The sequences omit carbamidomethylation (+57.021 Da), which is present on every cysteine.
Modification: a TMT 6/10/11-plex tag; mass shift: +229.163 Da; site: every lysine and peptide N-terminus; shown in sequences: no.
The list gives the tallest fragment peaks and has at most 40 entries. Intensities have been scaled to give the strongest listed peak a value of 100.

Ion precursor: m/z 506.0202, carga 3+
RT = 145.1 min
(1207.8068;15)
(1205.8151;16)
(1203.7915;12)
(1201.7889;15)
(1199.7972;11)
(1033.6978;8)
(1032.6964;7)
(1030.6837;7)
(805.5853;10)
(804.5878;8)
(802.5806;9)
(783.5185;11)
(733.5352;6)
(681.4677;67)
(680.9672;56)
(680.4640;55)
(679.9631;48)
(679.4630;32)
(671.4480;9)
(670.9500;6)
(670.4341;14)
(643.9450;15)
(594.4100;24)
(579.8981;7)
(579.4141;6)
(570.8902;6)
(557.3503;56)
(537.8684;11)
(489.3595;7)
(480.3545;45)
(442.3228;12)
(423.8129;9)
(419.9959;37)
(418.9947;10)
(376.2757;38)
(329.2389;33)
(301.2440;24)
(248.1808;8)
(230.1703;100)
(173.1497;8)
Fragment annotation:
376.28  y1
733.54  y2
423.81  y3++
480.35  y4++
537.87  y5++
594.41  y6++
329.24  b1
442.32  b2
557.35  b3
670.43  b4
783.52  b5
570.89  b6++
301.24  a1
230.17  tag ion
Matches:
- VLDILKK (almost certain)
Modified residues: only the fixed ones
Bonds covered: 6 of 6
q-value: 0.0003
Protein's organism: Homo sapiens
Residues the ladder does not order: none

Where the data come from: Derived from Homo sapiens. Recorded for this sample: material: lung tissue; clinical group: never-smoker lung adenocarcinoma without EGFR or ALK alteration; extract: tryptic peptides, high-pH reversed-phase fraction, global proteome; fraction: 6. The proteins were cleaved with trypsin. The peptide ions were fragmented by HCD; the mass spectrometer was Q Exactive.